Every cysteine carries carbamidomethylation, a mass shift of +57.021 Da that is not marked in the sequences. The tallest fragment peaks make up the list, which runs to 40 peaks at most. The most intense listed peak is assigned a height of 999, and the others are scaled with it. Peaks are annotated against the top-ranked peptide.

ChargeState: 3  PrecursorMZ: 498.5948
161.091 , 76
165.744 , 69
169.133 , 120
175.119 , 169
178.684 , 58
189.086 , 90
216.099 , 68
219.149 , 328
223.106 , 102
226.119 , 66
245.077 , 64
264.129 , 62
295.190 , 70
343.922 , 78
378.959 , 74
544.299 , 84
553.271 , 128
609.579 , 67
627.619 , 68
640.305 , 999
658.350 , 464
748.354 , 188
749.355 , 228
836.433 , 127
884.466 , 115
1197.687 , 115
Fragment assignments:
y1	175.119
y4	553.271
y5	640.305
y7	836.433
b2	189.086
b5	544.299
b6	658.350
a2	161.091
int. NT	216.099
Likeliest peptide: TSNKLNPVSYNTR [99%]
Chemical formula: C63H104N20O22; Calculated mass: 1492.7634 Da; Precursor mass error: -0.6 ppm; Explained intensity: 54%; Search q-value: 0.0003; Observed mass: 1492.763 Da

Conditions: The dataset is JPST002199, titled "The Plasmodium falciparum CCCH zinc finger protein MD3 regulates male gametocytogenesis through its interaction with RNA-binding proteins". Recorded for this sample: organism: Plasmodium falciparum. Digested with trypsin. Precursor fragmentation: HCD.